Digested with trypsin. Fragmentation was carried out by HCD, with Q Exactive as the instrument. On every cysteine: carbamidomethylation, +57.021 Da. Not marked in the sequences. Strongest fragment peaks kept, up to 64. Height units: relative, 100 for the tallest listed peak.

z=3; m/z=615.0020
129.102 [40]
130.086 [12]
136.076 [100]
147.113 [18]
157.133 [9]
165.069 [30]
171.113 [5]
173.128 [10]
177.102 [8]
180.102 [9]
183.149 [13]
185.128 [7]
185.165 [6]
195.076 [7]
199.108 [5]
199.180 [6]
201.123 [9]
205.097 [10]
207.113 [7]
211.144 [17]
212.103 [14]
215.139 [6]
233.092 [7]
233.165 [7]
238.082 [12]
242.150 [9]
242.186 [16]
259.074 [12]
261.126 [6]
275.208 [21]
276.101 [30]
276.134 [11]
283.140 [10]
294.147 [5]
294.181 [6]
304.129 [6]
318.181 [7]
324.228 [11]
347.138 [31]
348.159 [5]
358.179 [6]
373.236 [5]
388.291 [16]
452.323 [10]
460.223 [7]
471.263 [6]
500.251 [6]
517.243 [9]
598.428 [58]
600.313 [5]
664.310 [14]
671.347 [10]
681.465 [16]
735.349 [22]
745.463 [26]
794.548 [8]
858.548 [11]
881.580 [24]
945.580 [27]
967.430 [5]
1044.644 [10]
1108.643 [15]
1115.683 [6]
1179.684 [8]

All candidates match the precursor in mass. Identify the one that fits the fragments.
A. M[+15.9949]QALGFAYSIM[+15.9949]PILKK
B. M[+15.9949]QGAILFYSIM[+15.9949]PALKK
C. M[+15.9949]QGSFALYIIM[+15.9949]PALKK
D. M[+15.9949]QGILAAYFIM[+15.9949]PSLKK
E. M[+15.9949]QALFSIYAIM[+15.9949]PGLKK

A

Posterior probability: 99%
Ions assigned: 129.10 (y1-H2O), 130.09 (y1-NH3), 136.08 (imm Y), 147.11 (y1), 157.13 (AL-CO internal), 171.11 (LG internal), 173.13 (SI-CO internal), 177.10 (GF-CO internal), 183.15 (PI-CO internal), 185.13 (AL internal), 201.12 (SI internal), 205.10 (GF internal), 211.14 (PI internal), 212.10 (b2-CH4SO), 242.15 (ALG internal), 242.19 (LK internal), 259.07 (b2-NH3), 261.13 (IM[+15.9949] internal), 275.21 (y2), 276.10 (b2), 276.13 (GFA internal), 283.14 (b3-CH4SO), 318.18 (LGF internal), 324.23 (PIL internal), 347.14 (b3), 348.16 (SIM[+15.9949] internal), 358.18 (IM[+15.9949]P internal), 373.24 (y6^2), 388.29 (y3), 452.32 (PILK internal), 460.22 (b4), 471.26 (IM[+15.9949]PI internal), 517.24 (b5), 598.43 (y5), 600.31 (b6-CH4SO), 664.31 (b6), 671.35 (b7-CH4SO), 681.47 (y6-CH4SO), 735.35 (b7), 745.46 (y6), 794.55 (y7-CH4SO), 858.55 (y7), 881.58 (y8-CH4SO), 945.58 (y8), 967.43 (b9-H2O), 1044.64 (y9-CH4SO), 1108.64 (y9), 1115.68 (y10-CH4SO), 1179.68 (y10)